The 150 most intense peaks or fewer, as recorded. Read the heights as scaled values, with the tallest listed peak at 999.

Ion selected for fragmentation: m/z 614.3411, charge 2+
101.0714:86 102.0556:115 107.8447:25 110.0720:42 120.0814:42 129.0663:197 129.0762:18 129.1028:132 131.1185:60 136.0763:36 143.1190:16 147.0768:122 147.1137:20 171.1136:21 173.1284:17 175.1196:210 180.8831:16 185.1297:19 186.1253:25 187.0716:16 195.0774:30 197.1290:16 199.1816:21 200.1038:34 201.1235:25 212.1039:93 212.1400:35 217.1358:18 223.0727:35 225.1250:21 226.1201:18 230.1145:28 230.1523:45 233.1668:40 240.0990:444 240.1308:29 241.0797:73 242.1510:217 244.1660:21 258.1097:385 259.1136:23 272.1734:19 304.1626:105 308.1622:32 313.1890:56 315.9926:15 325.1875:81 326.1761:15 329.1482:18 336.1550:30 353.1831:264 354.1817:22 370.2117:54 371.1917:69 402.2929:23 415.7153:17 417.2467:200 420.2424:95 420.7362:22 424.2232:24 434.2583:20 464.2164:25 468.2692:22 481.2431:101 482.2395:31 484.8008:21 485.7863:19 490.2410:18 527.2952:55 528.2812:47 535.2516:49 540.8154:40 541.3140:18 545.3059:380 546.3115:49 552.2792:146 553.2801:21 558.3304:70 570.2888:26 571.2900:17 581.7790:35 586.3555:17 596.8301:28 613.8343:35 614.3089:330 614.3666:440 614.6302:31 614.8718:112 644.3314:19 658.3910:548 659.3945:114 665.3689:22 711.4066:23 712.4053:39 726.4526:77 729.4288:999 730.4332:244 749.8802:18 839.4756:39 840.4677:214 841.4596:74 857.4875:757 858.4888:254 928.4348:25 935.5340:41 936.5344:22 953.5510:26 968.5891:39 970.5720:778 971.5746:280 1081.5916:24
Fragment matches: 175.1196 y1 +R, 304.1626 y2 +E, 417.2467 y3 +L, 545.3059 y4 +Q, 658.3910 y5 +L, 729.4288 y6 +A, 857.4875 y7 +Q, 970.5720 y8 +L, 485.7863 y8++, 258.1097 b2 +EQ, 371.1917 b3 +L, 570.2888 b5 +QA, 527.2952 y4-H2O, 528.2812 y4-NH3, 712.4053 y6-NH3, 839.4756 y7-H2O, 840.4677 y7-NH3, 420.2424 y7-H2O++, 420.7362 y7-NH3++, 953.5510 y8-NH3, 540.8154 y9-H2O++, 240.0990 b2-H2O, 241.0797 b2-NH3, 353.1831 b3-H2O, 481.2431 b4-H2O, 552.2792 b5-H2O, 665.3689 b6-H2O, 102.0556 a1, 230.1145 a2, 185.1297 int AL, 200.1038 int QA, 242.1510 int QL, 313.1890 int LQA, 370.2117 int QLQ, 101.0714 immonium Q, 259.1136 b2 M+1, 541.3140 y9-H2O++ M+1, 546.3115 y4 M+1, 553.2801 b5-H2O M+1, 571.2900 b5 M+1, 659.3945 y5 M+1, 730.4332 y6 M+1, 858.4888 y7 M+1, 971.5746 y8 M+1
Possible sequences:
- EQLQALQLER: very strong
Modified residues: none | Elemental formula: C52H90N16O18 | Precursor error: +4.7 ppm | Intensity explained: 71% | Backbone bonds with an ion: 8 of 9 | Protein: Phenylacetate-coenzyme A ligase (GFC01_01505, A0A6N7IMY1) | Location: 13-22 | Precursor neutral mass: 1226.668 Da | Stretches of unproven order: E1-Q2

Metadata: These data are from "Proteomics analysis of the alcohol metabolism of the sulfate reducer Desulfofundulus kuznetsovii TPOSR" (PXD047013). Species sampled: Desulfofundulus sp. TPOSR. The sample: strain: TPOSR (DSM 110707); genome: GCF_011393055.1; material: cells; treatment: lactate (20 mM) as electron donor; time: mid-exponential phase. Protease used: trypsin. The instrument was Orbitrap Exploris 480, and the fragmentation method was HCD.